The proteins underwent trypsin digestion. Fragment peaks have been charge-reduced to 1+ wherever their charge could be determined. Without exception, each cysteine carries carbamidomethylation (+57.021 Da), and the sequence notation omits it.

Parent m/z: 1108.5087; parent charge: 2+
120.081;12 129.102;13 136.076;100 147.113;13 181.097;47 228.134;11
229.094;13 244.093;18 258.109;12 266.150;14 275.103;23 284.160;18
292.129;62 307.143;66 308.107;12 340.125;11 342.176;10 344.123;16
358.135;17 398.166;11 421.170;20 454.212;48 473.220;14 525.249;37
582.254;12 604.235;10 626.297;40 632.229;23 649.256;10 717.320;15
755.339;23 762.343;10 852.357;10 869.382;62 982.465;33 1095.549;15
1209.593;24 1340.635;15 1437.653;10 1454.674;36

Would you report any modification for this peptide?
No reportable modification.

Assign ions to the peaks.
m/z 147.113: y1
m/z 307.143: y2
m/z 454.212: y3
m/z 525.249: y4
m/z 626.297: y5
m/z 755.339: y6
m/z 869.382: y7
m/z 982.465: y8
m/z 1095.549: y9
m/z 1209.593: y10
m/z 1340.635: y11
m/z 1454.674: y12
m/z 292.129: b2
m/z 421.170: b3
m/z 649.256: b5
m/z 762.343: b6
m/z 129.102: y1-H2O
m/z 852.357: y7-NH3
m/z 1437.653: y12-NH3
m/z 275.103: b2-NH3
m/z 632.229: b5-NH3
m/z 228.134: internal NI
m/z 229.094: internal NN
m/z 244.093: internal EN
m/z 258.109: internal QE
m/z 308.107: internal FC
m/z 340.125: internal ENN-H2O
m/z 342.176: internal NNI
m/z 358.135: internal ENN
m/z 473.220: internal NINM
m/z 120.081: F immonium
m/z 136.076: Y immonium

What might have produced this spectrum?
YQENNINMNLINETAFCK
Estimated confidence: 99%

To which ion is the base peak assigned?
Ion: Y immonium. m/z: 136.076. Corresponds to the immonium ion of tyrosine.

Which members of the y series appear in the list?
y1, y2, y3, y4, y5, y6, y7, y8, y9, y10, y11 and y12.